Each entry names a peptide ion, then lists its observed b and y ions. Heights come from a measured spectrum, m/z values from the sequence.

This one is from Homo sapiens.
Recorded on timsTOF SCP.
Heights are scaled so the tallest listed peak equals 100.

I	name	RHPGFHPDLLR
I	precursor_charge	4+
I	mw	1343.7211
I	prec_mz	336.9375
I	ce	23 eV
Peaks
> peak_mz: 288.203, h: 81.6, assignment: y2
> peak_mz: 294.167, h: 79.8, assignment: b2
> peak_mz: 375.716, h: 100.0, assignment: y6²⁺
> peak_mz: 401.287, h: 19.3, assignment: y3
> peak_mz: 516.314, h: 79.8, assignment: y4
> peak_mz: 595.310, h: 73.4, assignment: b5
> peak_mz: 613.367, h: 66.1, assignment: y5
> peak_mz: 954.516, h: 92.7, assignment: y8
END

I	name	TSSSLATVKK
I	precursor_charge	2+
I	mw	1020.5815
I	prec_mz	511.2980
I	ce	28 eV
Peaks
> peak_mz: 275.208, h: 60.7, assignment: y2
> peak_mz: 374.276, h: 51.1, assignment: y3
> peak_mz: 475.324, h: 95.6, assignment: y4
> peak_mz: 476.235, h: 50.4, assignment: b5
> peak_mz: 546.361, h: 76.3, assignment: y5
> peak_mz: 659.445, h: 35.5, assignment: y6
> peak_mz: 746.477, h: 48.1, assignment: y7
> peak_mz: 747.388, h: 40.7, assignment: b8
> peak_mz: 833.509, h: 100.0, assignment: y8
> peak_mz: 920.541, h: 51.1, assignment: y9
END

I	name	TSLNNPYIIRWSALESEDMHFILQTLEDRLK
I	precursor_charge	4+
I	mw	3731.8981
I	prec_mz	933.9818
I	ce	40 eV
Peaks
> peak_mz: 302.171, h: 49.2, assignment: b3
> peak_mz: 387.229, h: 83.8, assignment: y6²⁺
> peak_mz: 416.214, h: 15.2, assignment: b4
> peak_mz: 530.257, h: 69.1, assignment: b5
> peak_mz: 758.899, h: 100.0, assignment: b13²⁺
> peak_mz: 923.478, h: 5.2, assignment: b16²⁺
> peak_mz: 1115.642, h: 38.7, assignment: y9
> peak_mz: 1144.583, h: 61.3, assignment: y19²⁺
END

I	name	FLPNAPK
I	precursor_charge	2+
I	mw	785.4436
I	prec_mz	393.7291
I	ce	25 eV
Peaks
> peak_mz: 244.166, h: 28.3, assignment: y2
> peak_mz: 261.160, h: 38.9, assignment: b2
> peak_mz: 315.203, h: 39.5, assignment: y3
> peak_mz: 429.246, h: 34.5, assignment: y4
> peak_mz: 526.298, h: 100.0, assignment: y5
> peak_mz: 639.382, h: 27.7, assignment: y6
END

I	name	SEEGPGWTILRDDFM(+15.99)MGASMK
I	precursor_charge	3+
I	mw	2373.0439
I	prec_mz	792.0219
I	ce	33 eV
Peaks
> peak_mz: 346.124, h: 100.0, assignment: b3
> peak_mz: 743.299, h: 46.6, assignment: b7
> peak_mz: 802.373, h: 6.1, assignment: b14²⁺
> peak_mz: 816.383, h: 68.3, assignment: y14²⁺
> peak_mz: 909.423, h: 54.1, assignment: y15²⁺
> peak_mz: 918.388, h: 33.8, assignment: y8
> peak_mz: 986.460, h: 87.8, assignment: y17²⁺
> peak_mz: 1014.971, h: 81.1, assignment: y18²⁺
> peak_mz: 1226.616, h: 54.7, assignment: b11
END

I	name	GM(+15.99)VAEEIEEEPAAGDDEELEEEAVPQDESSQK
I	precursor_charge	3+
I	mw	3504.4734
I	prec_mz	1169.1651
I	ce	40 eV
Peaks
> peak_mz: 459.712, h: 54.7, assignment: y8²⁺
> peak_mz: 509.246, h: 82.0, assignment: y9²⁺
> peak_mz: 633.255, h: 62.6, assignment: b6
> peak_mz: 918.416, h: 100.0, assignment: y8
> peak_mz: 1004.424, h: 79.3, assignment: b9
> peak_mz: 1187.014, h: 57.3, assignment: y22²⁺
> peak_mz: 1372.594, h: 35.3, assignment: b13
END

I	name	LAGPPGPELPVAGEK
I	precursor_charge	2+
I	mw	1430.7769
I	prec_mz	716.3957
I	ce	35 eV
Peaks
> peak_mz: 333.177, h: 90.7, assignment: y3
> peak_mz: 339.203, h: 54.6, assignment: b4
> peak_mz: 436.255, h: 97.7, assignment: b5
> peak_mz: 600.335, h: 64.0, assignment: y6
> peak_mz: 832.456, h: 100.0, assignment: b9
> peak_mz: 939.515, h: 81.4, assignment: y9
> peak_mz: 996.536, h: 58.2, assignment: y10
> peak_mz: 1093.589, h: 26.7, assignment: y11
> peak_mz: 1190.642, h: 14.0, assignment: y12
END

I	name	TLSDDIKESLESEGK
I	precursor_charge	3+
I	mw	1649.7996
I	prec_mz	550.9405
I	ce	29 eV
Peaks
> peak_mz: 302.171, h: 74.7, assignment: b3
> peak_mz: 420.209, h: 74.7, assignment: y4
> peak_mz: 495.243, h: 76.0, assignment: b9²⁺
> peak_mz: 503.756, h: 97.3, assignment: y9²⁺
> peak_mz: 532.225, h: 100.0, assignment: b5
> peak_mz: 549.251, h: 51.4, assignment: y5
> peak_mz: 560.298, h: 62.3, assignment: y10²⁺
> peak_mz: 617.812, h: 89.7, assignment: y11²⁺
> peak_mz: 718.841, h: 65.1, assignment: y13²⁺
> peak_mz: 749.368, h: 56.8, assignment: y7
> peak_mz: 775.383, h: 43.8, assignment: y14²⁺
> peak_mz: 878.410, h: 37.7, assignment: y8
END

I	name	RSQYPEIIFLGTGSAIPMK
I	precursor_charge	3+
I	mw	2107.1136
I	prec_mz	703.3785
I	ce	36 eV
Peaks
> peak_mz: 375.206, h: 63.8, assignment: y3
> peak_mz: 437.725, h: 95.8, assignment: b7²⁺
> peak_mz: 488.290, h: 76.6, assignment: y4
> peak_mz: 494.267, h: 59.6, assignment: b8²⁺
> peak_mz: 567.801, h: 100.0, assignment: b9²⁺
> peak_mz: 617.847, h: 86.5, assignment: y12²⁺
> peak_mz: 703.377, h: 67.4, assignment: b12²⁺
> peak_mz: 703.381, h: 14.2, assignment: y7
> peak_mz: 761.358, h: 56.0, assignment: b6
> peak_mz: 861.450, h: 34.0, assignment: y9
> peak_mz: 874.442, h: 34.7, assignment: b7
> peak_mz: 974.534, h: 47.5, assignment: y10
> peak_mz: 987.526, h: 61.0, assignment: b8
> peak_mz: 1121.602, h: 52.5, assignment: y11
> peak_mz: 1134.594, h: 8.5, assignment: b9
END

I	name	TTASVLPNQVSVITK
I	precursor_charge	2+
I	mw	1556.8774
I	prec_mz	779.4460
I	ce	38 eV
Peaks
> peak_mz: 361.172, h: 100.0, assignment: b4
> peak_mz: 361.245, h: 51.8, assignment: y3
> peak_mz: 460.240, h: 50.9, assignment: b5
> peak_mz: 573.324, h: 66.1, assignment: b6
> peak_mz: 784.420, h: 22.3, assignment: b8
> peak_mz: 985.568, h: 58.1, assignment: y9
> peak_mz: 1011.547, h: 82.1, assignment: b10
> peak_mz: 1098.652, h: 29.5, assignment: y10
END

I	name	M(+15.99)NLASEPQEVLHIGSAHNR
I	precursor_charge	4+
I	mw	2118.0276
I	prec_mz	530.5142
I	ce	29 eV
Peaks
> peak_mz: 375.170, h: 58.8, assignment: b3
> peak_mz: 377.701, h: 100.0, assignment: y7²⁺
> peak_mz: 446.207, h: 59.7, assignment: b4
> peak_mz: 616.828, h: 84.0, assignment: y11²⁺
> peak_mz: 641.311, h: 47.1, assignment: y6
> peak_mz: 662.281, h: 59.7, assignment: b6
> peak_mz: 729.384, h: 92.4, assignment: y13²⁺
> peak_mz: 754.395, h: 61.3, assignment: y7
> peak_mz: 759.334, h: 37.0, assignment: b7
> peak_mz: 891.454, h: 51.3, assignment: y8
END

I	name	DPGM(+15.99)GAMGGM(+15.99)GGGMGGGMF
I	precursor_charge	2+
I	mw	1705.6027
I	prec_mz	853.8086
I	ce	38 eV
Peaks
> peak_mz: 297.127, h: 96.7, assignment: y2
> peak_mz: 468.191, h: 46.3, assignment: y5
> peak_mz: 545.202, h: 43.1, assignment: b6
> peak_mz: 599.232, h: 56.1, assignment: y6
> peak_mz: 676.243, h: 58.5, assignment: b7
> peak_mz: 733.264, h: 100.0, assignment: b8
> peak_mz: 1031.374, h: 91.8, assignment: y12
> peak_mz: 1051.364, h: 77.2, assignment: b12
> peak_mz: 1239.426, h: 96.7, assignment: b14
> peak_mz: 1353.469, h: 21.9, assignment: b16
END

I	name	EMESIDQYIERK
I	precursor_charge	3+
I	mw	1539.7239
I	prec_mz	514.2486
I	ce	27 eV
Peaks
> peak_mz: 303.214, h: 82.7, assignment: y2
> peak_mz: 390.133, h: 67.3, assignment: b3
> peak_mz: 418.735, h: 77.3, assignment: y6²⁺
> peak_mz: 432.257, h: 56.0, assignment: y3
> peak_mz: 476.248, h: 85.4, assignment: y7²⁺
> peak_mz: 532.790, h: 94.7, assignment: y8²⁺
> peak_mz: 545.341, h: 14.7, assignment: y4
> peak_mz: 576.306, h: 82.7, assignment: y9²⁺
> peak_mz: 640.828, h: 76.7, assignment: y10²⁺
> peak_mz: 706.348, h: 100.0, assignment: y11²⁺
> peak_mz: 708.404, h: 46.0, assignment: y5
> peak_mz: 836.462, h: 66.0, assignment: y6
> peak_mz: 951.489, h: 46.7, assignment: y7
> peak_mz: 1280.648, h: 48.7, assignment: y10
END

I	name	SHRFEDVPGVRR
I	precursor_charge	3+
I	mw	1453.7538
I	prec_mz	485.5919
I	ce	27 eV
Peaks
> peak_mz: 225.098, h: 38.8, assignment: b2
> peak_mz: 292.685, h: 47.3, assignment: y5²⁺
> peak_mz: 329.159, h: 56.7, assignment: b5²⁺
> peak_mz: 342.219, h: 67.8, assignment: y6²⁺
> peak_mz: 386.672, h: 100.0, assignment: b6²⁺
> peak_mz: 487.310, h: 24.1, assignment: y4
> peak_mz: 513.244, h: 29.0, assignment: b9²⁺
> peak_mz: 528.268, h: 8.2, assignment: b4
> peak_mz: 537.788, h: 34.7, assignment: y9²⁺
> peak_mz: 584.363, h: 52.6, assignment: y5
> peak_mz: 615.839, h: 28.6, assignment: y10²⁺
> peak_mz: 657.310, h: 38.0, assignment: b5
> peak_mz: 772.337, h: 45.7, assignment: b6
> peak_mz: 871.406, h: 18.4, assignment: b7
END